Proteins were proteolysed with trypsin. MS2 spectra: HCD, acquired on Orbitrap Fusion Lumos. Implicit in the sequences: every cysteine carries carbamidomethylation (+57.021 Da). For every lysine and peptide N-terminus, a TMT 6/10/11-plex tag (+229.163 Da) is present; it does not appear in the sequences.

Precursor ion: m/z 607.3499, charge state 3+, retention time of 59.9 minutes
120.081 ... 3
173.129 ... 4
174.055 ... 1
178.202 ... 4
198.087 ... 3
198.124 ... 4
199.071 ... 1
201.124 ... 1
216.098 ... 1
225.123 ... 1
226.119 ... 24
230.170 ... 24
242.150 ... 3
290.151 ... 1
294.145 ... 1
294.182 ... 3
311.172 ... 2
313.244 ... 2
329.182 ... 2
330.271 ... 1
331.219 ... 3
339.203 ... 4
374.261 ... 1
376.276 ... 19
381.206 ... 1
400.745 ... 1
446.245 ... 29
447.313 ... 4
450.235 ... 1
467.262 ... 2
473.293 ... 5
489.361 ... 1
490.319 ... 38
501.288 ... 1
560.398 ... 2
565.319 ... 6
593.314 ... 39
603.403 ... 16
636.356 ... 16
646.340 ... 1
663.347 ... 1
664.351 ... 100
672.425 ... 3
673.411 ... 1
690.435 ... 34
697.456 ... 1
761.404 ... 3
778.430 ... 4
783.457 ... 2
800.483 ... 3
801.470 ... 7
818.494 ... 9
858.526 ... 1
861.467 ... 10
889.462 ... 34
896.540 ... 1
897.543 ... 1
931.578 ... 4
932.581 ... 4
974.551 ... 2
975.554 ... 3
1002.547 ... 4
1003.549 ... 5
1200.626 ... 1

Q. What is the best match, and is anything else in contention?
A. TDFAPQLQSLNK
Confidence in the match: 0.99
Other possibilities: none found

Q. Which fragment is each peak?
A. y1+ at 376.28, y2+ at 490.32, y3+ at 603.40, y4+ at 690.44, y5+ at 818.49, y6+ at 931.58, b1+ at 331.22, b2+ at 446.25, b3+ at 593.31, b4+ at 664.35, b5+ at 761.40, b6+ at 889.46, b7+ at 1002.55, y2-NH3+ at 473.29, y4-H2O+ at 672.43, y4-NH3+ at 673.41, y5-H2O+ at 800.48, y5-NH3+ at 801.47, y5-H2O++ at 400.75, b4-H2O+ at 646.34, a3+ at 565.32, a4+ at 636.36, a6+ at 861.47, a7+ at 974.55, int. SL-CO at 173.13, int. QS-H2O at 198.09, int. PQ-CO at 198.12, int. SL at 201.12, int. QS at 216.10, int. PQ at 226.12, int. QL at 242.15, int. LQS-H2O at 311.17, int. LQS at 329.18, int. PQL at 339.20, int. PQLQ at 467.26, imm(F) at 120.08, intact tag at 230.17, y6+ isotope at 932.58, b7+ isotope at 1003.55

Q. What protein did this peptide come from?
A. Serine hydrolase BPHL (Bphl, Q8R164), residues 75 to 86.